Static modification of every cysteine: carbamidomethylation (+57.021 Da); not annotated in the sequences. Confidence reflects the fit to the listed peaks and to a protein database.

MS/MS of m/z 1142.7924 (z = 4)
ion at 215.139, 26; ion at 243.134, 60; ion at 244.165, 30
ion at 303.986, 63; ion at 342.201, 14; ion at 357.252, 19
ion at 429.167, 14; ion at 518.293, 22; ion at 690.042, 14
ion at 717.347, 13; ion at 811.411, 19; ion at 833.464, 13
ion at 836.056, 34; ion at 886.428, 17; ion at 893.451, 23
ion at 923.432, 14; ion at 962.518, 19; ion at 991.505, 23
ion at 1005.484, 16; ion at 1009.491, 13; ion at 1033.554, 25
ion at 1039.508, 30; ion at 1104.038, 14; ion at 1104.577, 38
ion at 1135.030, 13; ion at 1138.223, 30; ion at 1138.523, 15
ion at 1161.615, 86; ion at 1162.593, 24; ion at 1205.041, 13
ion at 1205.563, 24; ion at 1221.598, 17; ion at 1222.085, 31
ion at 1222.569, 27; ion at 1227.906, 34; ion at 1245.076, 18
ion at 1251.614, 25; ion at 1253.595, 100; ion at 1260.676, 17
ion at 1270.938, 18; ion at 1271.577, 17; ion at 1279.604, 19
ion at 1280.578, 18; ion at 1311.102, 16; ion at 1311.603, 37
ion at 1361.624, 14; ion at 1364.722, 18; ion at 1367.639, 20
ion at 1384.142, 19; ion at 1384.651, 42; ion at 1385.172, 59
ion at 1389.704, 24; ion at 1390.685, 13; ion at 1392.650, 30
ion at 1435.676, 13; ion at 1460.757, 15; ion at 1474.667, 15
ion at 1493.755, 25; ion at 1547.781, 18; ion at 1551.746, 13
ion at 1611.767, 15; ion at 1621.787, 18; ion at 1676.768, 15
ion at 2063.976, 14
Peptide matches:
- IEVEQALAHPYLEQYYDPSDEPVAEAPFKFDM(ox)ELDDLPK | fairly confident, 90%
PTMs: oxidation on M32
Theoretical neutral mass: 4567.1305 Da
Precursor mass error: +2.2 ppm
Share of listed intensity explained: 42%
Cleavages seen: 16 of 38
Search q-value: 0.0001
From protein: Mitogen-activated protein kinase 1 (MAPK1, P46196)
Location: 302-340
Taxon: Bos taurus
Assignments:
ion at 215.139, 26 "a2"; ion at 243.134, 60 "b2"; ion at 244.165, 30 "y2"
ion at 303.986, 63 "none"; ion at 342.201, 14 "b3"; ion at 357.252, 19 "y3"
ion at 429.167, 14 "none"; ion at 518.293, 22 "none"; ion at 690.042, 14 "none"
ion at 717.347, 13 "none"; ion at 811.411, 19 "b14^2"; ion at 833.464, 13 "none"
ion at 836.056, 34 "y22^3"; ion at 886.428, 17 "none"; ion at 893.451, 23 "none"
ion at 923.432, 14 "none"; ion at 962.518, 19 "none"; ion at 991.505, 23 "b9"
ion at 1005.484, 16 "none"; ion at 1009.491, 13 "none"; ion at 1033.554, 25 "none"
ion at 1039.508, 30 "y18^2"; ion at 1104.038, 14 "y19^2"; ion at 1104.577, 38 "none"
ion at 1135.030, 13 "none"; ion at 1138.223, 30 "none"; ion at 1138.523, 15 "prec-NH3^4"
ion at 1161.615, 86 "none"; ion at 1162.593, 24 "none"; ion at 1205.041, 13 "y21^2"
ion at 1205.563, 24 "none"; ion at 1221.598, 17 "none"; ion at 1222.085, 31 "none"
ion at 1222.569, 27 "none"; ion at 1227.906, 34 "none"; ion at 1245.076, 18 "y22-NH3^2"
ion at 1251.614, 25 "b11"; ion at 1253.595, 100 "y22^2"; ion at 1260.676, 17 "none"
ion at 1270.938, 18 "none"; ion at 1271.577, 17 "none"; ion at 1279.604, 19 "none"
ion at 1280.578, 18 "none"; ion at 1311.102, 16 "y23^2"; ion at 1311.603, 37 "y23^2 M+1"
ion at 1361.624, 14 "none"; ion at 1364.722, 18 "b12"; ion at 1367.639, 20 "none"
ion at 1384.142, 19 "y24-NH3^2"; ion at 1384.651, 42 "y24-NH3^2 M+1"; ion at 1385.172, 59 "none"
ion at 1389.704, 24 "none"; ion at 1390.685, 13 "none"; ion at 1392.650, 30 "y24^2"
ion at 1435.676, 13 "b25-NH3^2"; ion at 1460.757, 15 "none"; ion at 1474.667, 15 "b38^3"
ion at 1493.755, 25 "b13"; ion at 1547.781, 18 "none"; ion at 1551.746, 13 "none"
ion at 1611.767, 15 "none"; ion at 1621.787, 18 "none"; ion at 1676.768, 15 "none"
ion at 2063.976, 14 "none"

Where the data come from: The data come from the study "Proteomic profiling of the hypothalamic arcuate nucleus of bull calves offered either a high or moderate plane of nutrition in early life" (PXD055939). Species sampled: Bos taurus. Sample details: material: hypothalamic arcuate nucleus. Proteolysis was carried out with trypsin. Fragmentation was carried out by HCD, with Q Exactive HF as the instrument.